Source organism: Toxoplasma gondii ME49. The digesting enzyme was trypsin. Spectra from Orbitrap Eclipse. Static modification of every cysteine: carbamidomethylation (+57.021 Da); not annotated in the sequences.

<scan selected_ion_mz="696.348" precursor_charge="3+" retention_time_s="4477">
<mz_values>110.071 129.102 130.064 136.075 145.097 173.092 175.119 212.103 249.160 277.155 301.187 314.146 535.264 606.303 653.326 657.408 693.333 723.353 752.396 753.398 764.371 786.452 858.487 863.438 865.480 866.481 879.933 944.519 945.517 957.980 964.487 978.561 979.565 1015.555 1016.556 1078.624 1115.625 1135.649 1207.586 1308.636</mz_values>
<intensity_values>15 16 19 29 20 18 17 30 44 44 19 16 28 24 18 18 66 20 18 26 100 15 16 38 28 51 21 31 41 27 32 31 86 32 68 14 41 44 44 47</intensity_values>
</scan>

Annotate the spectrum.
175.119 = y1 | 535.264 = y4 | 606.303 = y5 | 693.333 = y6 | 764.371 = y7 | 863.438 = y8 | 964.487 = y9 | 1207.586 = y11 | 1308.636 = y12 | 723.353 = y13^2 | 879.933 = y16^2 | 957.980 = y18^2 | 173.092 = b2 | 212.103 = b3-H2O | 145.097 = a2 | 110.071 = imm(H)

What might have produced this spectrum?
ATGVAELHTGWTVASASWSR [very strong]

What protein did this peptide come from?
Micronemal protein 15 (MIC15, Q1PA41), residues 1153 to 1172.

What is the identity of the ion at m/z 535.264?
Peak m/z 535.264 -> y4: the last 4 residues (SWSR), charge 1+.

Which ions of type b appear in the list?
b2.

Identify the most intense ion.
m/z 764.371 is labelled y7, which refers to the last 7 residues (ASASWSR), charge 1+.